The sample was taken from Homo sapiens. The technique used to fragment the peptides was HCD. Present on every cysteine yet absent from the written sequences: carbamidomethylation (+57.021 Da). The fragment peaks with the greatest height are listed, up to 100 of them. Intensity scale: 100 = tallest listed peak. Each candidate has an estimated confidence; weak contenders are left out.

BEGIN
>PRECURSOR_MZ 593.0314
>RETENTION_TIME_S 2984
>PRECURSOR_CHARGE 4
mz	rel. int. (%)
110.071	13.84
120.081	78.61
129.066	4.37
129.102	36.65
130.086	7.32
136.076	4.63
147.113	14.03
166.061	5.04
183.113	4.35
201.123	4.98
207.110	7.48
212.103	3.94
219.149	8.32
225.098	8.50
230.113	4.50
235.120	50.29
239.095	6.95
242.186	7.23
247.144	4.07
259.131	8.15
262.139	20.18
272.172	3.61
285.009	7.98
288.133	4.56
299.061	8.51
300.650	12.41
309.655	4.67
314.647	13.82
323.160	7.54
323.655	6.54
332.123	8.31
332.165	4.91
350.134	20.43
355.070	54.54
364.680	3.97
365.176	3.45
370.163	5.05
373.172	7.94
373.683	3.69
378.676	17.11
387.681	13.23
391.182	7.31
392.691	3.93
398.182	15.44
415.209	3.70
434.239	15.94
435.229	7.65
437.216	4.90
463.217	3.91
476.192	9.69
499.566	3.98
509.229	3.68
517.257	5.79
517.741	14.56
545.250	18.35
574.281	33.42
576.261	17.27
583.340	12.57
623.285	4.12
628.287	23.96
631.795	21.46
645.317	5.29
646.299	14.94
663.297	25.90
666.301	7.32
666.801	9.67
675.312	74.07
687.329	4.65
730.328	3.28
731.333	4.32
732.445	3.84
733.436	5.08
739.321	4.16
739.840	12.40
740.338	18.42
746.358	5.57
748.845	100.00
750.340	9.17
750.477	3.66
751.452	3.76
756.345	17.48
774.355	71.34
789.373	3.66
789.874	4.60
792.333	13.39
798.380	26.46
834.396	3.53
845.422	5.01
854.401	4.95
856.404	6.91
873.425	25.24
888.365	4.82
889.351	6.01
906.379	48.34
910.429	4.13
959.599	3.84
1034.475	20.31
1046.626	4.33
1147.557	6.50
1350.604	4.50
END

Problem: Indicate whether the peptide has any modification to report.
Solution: None.

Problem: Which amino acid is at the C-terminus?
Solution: K, lysine.

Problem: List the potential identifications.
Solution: PHYFTQVFSDLKNESGQEDK - 0.99

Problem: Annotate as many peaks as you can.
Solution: imm H = 110.07, imm F = 120.08, y1-H2O = 129.10, y1-NH3 = 130.09, imm Y = 136.08, y1 = 147.11, internal TQ-H2O = 212.10, internal VF-CO = 219.15, internal TQ = 230.11, b2 = 235.12, internal LK = 242.19, internal VF = 247.14, y2 = 262.14, b5-H2O++ = 314.65, b5++ = 323.66, internal FSD-H2O = 332.12, internal FSD = 350.13, y3-H2O = 373.17, b6-H2O++ = 378.68, b6++ = 387.68, y3 = 391.18, b3 = 398.18, b7++ = 437.22, internal FSDL = 463.22, y13+++ = 499.57, y9-NH3++ = 509.23, a4 = 517.26, y9++ = 517.74, b4 = 545.25, y10++ = 574.28, y5 = 576.26, y11-NH3++ = 623.29, b5-H2O = 628.29, y11++ = 631.80, b5 = 646.30, y6 = 663.30, y12-H2O++ = 666.30, y12-NH3++ = 666.80, y12++ = 675.31, y13-H2O++ = 739.84, y13-NH3++ = 740.34, a6 = 746.36, y13++ = 748.85, b6-H2O = 756.35, b6 = 774.36, y14-H2O++ = 789.37, y14-NH3++ = 789.87, y7 = 792.33, y14++ = 798.38, b7-NH3 = 856.40, b7 = 873.43, y8-H2O = 888.37, y8-NH3 = 889.35, y8 = 906.38, y9 = 1034.48, y10 = 1147.56

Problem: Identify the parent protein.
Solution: Cyclin-dependent kinase 5 activator 1 (CDK5R1, Q15078), residues 279 to 298.

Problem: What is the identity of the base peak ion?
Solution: At m/z 748.845 the ion is y13++, which denotes the last 13 residues (FSDLKNESGQEDK), charge 2+.

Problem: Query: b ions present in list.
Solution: b2, b3, b4, b5, b6 and b7.